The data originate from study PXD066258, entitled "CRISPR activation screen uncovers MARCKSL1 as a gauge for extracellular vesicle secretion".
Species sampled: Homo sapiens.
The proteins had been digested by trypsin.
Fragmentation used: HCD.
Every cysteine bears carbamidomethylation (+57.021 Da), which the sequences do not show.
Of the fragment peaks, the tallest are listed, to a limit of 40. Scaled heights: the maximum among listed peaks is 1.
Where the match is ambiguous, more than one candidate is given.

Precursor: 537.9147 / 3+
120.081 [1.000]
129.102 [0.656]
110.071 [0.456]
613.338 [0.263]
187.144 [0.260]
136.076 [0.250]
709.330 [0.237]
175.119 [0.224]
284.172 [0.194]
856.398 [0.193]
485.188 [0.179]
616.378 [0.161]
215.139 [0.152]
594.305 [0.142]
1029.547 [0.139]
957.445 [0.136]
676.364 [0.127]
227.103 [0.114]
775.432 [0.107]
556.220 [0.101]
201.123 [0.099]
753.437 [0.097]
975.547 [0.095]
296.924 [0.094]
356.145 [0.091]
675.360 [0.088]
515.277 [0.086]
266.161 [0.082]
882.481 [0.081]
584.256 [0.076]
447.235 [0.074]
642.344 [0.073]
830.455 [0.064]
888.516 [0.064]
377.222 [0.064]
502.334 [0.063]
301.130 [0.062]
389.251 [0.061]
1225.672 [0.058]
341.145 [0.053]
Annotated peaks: 284.172 (y2 +HK), 447.235 (y3 +Y), 594.305 (y4 +F), 709.330 (y5 +D), 856.398 (y6 +F), 957.445 (y7 +T), 556.220 (b5), 129.102 (y1-H2O), 266.161 (y2-H2O), 201.123 (internal VT), 227.103 (internal PE), 301.130 (internal YH), 356.145 (internal PEE), 485.188 (internal PEEE), 584.256 (internal PEEEV), 110.071 (immonium H), 120.081 (immonium F), 136.076 (immonium Y)
Ranked matches:
* APEEEVTFDFYHK: 0.99
Modified residues: none
Explained intensity: 63%
Bonds covered: 7 of 12
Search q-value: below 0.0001
Source protein: E3 ubiquitin-protein ligase UBR1 (UBR1, Q8IWV7)
Protein positions: 932-944
Neutral mass: 1610.722 Da
Order taken from the database: A1-E5, H12-K13